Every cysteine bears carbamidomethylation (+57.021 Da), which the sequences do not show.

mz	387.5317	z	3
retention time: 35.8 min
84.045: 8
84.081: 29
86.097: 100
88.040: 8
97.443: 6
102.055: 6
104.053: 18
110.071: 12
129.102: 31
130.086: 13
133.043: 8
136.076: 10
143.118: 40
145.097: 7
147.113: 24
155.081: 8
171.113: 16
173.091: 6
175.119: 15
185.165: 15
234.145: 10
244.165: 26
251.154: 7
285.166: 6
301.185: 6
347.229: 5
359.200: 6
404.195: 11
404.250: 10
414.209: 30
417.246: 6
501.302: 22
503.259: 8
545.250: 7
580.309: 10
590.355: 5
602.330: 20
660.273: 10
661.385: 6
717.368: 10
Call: RQEMDPGLSK
How sure: 90%
Next best: none close
Mods: none
Monoisotopic mass: 1159.5656 Da
Precursor mass error: +6.6 ppm
Share of listed intensity explained: 68%
Backbone bonds with an ion: 8 of 9
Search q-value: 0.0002
Protein match: Sorbin and SH3 domain-containing protein 2 (Sorbs2, Q3UTJ2)
Protein's organism: Mus musculus
Order not shown by the fragments: R1-Q2
Interpreted peaks: imm. E-H2O at 84.045 | imm. K-NH3 at 84.081 | imm. L/I at 86.097 | imm. D at 88.040 | imm. E at 102.055 | imm. M at 104.053 | y1-H2O at 129.102 | y1-NH3 at 130.086 | GL-CO internal at 143.118 | y1 at 147.113 | PG internal at 155.081 | GL internal at 171.113 | y2 at 234.145 | y5²⁺ at 251.154 | b2 at 285.166 | y3 at 347.229 | y4 at 404.250 | b3 at 414.209 | y5 at 501.302 | b4 at 545.250 | b5 at 660.273

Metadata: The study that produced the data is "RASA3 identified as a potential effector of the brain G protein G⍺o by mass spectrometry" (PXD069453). This sample is of Mus musculus origin. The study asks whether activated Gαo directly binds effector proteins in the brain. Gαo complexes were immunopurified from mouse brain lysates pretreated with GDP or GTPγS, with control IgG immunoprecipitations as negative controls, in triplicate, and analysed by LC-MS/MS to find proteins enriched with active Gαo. Conditions of this sample: material: whole brain lysate immunoprecipitate; treatment: control IgG IP; extract: gel plug in-gel tryptic digest. The enzyme used for digestion was trypsin. For these measurements the instrument was Q Exactive Plus and fragmentation was done by HCD.